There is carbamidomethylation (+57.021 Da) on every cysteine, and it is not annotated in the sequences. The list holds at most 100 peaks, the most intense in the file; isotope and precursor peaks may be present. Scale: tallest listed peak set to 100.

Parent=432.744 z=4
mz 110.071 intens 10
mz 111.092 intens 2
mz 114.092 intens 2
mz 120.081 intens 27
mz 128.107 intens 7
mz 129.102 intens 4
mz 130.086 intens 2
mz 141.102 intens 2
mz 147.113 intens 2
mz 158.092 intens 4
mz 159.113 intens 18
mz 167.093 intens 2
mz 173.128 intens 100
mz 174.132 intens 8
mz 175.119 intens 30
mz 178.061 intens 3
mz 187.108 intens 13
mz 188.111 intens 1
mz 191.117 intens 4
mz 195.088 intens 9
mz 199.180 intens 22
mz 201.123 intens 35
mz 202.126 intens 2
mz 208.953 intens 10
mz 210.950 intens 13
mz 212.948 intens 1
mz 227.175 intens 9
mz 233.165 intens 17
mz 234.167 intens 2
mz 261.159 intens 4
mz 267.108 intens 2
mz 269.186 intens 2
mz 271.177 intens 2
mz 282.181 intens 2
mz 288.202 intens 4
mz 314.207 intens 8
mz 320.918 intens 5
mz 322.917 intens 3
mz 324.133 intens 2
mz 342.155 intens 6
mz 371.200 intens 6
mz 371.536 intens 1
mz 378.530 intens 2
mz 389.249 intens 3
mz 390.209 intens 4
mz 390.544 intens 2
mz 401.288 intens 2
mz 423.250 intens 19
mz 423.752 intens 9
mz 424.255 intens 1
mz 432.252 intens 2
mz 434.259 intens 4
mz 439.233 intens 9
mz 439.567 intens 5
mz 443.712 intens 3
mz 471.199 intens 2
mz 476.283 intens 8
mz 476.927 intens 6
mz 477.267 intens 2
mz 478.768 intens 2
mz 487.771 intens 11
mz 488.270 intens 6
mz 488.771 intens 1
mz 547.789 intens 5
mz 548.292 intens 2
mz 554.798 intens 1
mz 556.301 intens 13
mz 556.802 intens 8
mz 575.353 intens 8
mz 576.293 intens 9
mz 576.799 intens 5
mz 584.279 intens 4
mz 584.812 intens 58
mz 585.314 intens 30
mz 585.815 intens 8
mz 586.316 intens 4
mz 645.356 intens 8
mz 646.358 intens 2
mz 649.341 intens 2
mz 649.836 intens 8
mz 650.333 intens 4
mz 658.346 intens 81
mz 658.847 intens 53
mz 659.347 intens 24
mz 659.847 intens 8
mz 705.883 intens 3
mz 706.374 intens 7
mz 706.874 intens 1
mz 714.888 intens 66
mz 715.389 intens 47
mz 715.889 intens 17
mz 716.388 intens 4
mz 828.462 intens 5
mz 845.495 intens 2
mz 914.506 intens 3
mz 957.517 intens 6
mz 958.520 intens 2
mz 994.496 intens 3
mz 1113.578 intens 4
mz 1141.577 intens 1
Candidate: VSILFGHENRVSTLR [99%]
Modifications: none
Matched intensity: 90%
Bonds covered: 12 of 14
Protein: Guanine nucleotide-binding protein subunit beta-5 (GNB5, O14775)
Organism: Homo sapiens
Observed mass: 1726.947 Da
Peak assignments:
ion	m/z
y1	175.119
y2	288.202
y3	389.249
y4	476.283
y5	575.353
y7	845.495
y7^2	423.250
y8^2	487.771
y9^2	556.301
y9^3	371.200
y10^2	584.812
y10^3	390.209
y11^2	658.346
y11^3	439.233
y12^2	714.888
y12^3	476.927
b2	187.108
y1-17	158.092
y2-17	271.177
y7-17	828.462
y8-17	957.517
y8-18^2	478.768
y9-17^2	547.789
y10-17^2	576.293
y11-18^2	649.341
y11-17^2	649.836
y12-18^2	705.883
y12-17^2	706.374
b3-18	282.181
a2	159.113
int(GH-28)	167.093
int(SI-28)	173.128
int(GH)	195.088
int(IL-28)	199.180
int(SI)	201.123
int(IL)	227.175
int(LF-28)	233.165
int(LF)	261.159
int(HE)	267.108
int(SIL)	314.207
int(FGH)	342.155
int(FGHE)	471.199
immonium H	110.071
immonium F	120.081
int(SI-28) 13C	174.132
b2 13C	188.111
int(SI) 13C	202.126
int(LF-28) 13C	234.167
y9^3 13C	371.536
y10^3 13C	390.544
y7^2 13C	423.752
y7^2 13C2	424.255
y11^3 13C	439.567
y12^3 13C	477.267
y8^2 13C	488.270
y8^2 13C2	488.771
y9-17^2 13C	548.292
y9^2 13C	556.802
y10-17^2 13C	576.799
y10^2 13C	585.314
y10^2 13C2	585.815
y10^2 13C3	586.316
y11-17^2 13C	650.333
y11^2 13C	658.847
y11^2 13C2	659.347
y11^2 13C3	659.847
y12-17^2 13C	706.874
y12^2 13C	715.389
y12^2 13C2	715.889
y12^2 13C3	716.388
y8-17 13C	958.520

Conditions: The sample is from Homo sapiens. Proteins were subjected to digestion with trypsin. MS/MS fragmentation: HCD.